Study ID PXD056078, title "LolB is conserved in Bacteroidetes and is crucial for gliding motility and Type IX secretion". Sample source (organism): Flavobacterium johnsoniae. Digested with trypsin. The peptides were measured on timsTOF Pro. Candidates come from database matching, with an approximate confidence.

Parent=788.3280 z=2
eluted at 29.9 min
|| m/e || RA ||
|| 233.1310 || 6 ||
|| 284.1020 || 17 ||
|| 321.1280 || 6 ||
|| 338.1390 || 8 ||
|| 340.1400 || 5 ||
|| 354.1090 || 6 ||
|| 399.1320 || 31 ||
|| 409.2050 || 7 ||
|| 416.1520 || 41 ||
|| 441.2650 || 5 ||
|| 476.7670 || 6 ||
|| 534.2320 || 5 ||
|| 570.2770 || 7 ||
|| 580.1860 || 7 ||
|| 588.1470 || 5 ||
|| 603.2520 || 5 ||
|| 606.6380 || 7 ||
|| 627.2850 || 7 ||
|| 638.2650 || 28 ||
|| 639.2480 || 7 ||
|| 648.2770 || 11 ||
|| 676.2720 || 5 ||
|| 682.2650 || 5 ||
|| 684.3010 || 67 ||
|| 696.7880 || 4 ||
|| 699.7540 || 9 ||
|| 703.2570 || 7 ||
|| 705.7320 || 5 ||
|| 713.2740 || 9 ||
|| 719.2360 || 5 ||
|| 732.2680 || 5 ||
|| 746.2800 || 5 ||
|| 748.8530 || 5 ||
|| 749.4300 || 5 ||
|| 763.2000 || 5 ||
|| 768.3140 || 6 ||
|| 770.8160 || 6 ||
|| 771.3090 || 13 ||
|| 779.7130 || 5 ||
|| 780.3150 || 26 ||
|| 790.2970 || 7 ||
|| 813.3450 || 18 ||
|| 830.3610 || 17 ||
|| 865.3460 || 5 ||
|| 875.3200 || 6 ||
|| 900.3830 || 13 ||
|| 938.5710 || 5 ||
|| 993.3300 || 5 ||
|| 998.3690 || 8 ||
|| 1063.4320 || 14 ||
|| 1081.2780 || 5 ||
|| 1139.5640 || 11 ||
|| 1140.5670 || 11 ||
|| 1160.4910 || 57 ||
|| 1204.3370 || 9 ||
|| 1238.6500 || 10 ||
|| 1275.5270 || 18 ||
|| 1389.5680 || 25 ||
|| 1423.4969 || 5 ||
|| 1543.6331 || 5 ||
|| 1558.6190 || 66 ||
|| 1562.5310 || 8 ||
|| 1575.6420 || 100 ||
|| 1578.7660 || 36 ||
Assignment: WNDPYSEGGYEMK - 99%
Chemical formula: C70H94N16O24S
Matched intensity: 52%
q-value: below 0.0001
Protein match: WavE lipopolysaccharide synthesis (Fjoh_0346, A5FN41)
Protein positions: 195-207
Protein's organism: Flavobacterium johnsoniae
Peak annotations:
ion	m/z
y5	627.2850
y6	684.3010
y7	813.3450
y8	900.3830
y9	1063.4320
y10	1160.4910
y11	1275.5270
y11 2+	638.2650
y12	1389.5680
b3	416.1520
b5	676.2720
b2-NH3	284.1020
b3-NH3	399.1320
b6-NH3	746.2800
b7-NH3	875.3200
a5	648.2770
parent	1575.6420